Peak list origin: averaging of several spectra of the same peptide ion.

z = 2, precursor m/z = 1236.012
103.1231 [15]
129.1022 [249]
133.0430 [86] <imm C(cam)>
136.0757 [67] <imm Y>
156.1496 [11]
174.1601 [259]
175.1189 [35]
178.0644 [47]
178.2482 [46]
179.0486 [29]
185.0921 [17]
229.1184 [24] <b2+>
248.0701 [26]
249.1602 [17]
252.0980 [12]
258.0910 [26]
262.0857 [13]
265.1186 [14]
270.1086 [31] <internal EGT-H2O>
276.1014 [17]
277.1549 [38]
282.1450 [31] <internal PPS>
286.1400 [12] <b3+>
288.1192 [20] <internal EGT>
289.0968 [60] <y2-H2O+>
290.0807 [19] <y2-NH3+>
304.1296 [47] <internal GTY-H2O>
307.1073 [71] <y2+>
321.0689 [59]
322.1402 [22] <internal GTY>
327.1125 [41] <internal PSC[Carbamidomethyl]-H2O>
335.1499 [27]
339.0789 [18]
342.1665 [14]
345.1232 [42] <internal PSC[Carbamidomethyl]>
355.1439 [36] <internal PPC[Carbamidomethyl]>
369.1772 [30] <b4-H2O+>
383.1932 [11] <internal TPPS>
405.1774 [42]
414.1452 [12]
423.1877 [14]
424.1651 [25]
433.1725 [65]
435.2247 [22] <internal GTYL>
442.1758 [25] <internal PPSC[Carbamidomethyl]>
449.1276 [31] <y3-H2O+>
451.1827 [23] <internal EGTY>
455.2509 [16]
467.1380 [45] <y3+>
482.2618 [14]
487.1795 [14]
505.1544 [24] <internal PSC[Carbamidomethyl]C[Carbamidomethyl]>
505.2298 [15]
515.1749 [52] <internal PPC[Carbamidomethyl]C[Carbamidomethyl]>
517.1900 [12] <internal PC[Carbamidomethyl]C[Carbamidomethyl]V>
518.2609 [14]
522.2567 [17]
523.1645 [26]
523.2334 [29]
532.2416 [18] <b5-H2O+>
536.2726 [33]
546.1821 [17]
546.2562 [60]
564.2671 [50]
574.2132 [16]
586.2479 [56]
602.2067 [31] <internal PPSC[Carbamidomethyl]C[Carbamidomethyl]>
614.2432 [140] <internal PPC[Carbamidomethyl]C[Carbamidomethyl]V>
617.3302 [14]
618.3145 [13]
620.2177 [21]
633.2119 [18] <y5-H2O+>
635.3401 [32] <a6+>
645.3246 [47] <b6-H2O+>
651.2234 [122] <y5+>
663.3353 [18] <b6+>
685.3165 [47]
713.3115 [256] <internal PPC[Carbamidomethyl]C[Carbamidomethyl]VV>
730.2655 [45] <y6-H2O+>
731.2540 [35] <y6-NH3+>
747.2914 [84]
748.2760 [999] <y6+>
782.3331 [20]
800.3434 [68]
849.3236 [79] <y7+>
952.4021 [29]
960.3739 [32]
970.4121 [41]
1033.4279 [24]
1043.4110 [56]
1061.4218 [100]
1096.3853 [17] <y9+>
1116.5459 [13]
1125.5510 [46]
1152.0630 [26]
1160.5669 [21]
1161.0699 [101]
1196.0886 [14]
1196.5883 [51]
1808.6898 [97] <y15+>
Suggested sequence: VEGTYLPPC[Carbamidomethyl]C[Carbamidomethyl]VVSC[Carbamidomethyl]TPPSC[Carbamidomethyl]C[Carbamidomethyl]Q
Assignment confidence: 0.90
Alternative assignments: none in contention
Modified residues: carbamidomethylation on C9, carbamidomethylation on C10, carbamidomethylation on C14, carbamidomethylation on C19 and carbamidomethylation on C20
Formula: C101H159N27O35S5
Share of listed intensity explained: 55%
Cleavages seen: 9 of 20
Species: Homo sapiens
Order not shown by the fragments: V1-E2, T4-L6, P7-V12, S13-C14, P17-S18, C20-Q21

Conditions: Source species: Homo sapiens. Fragmentation was carried out by HCD.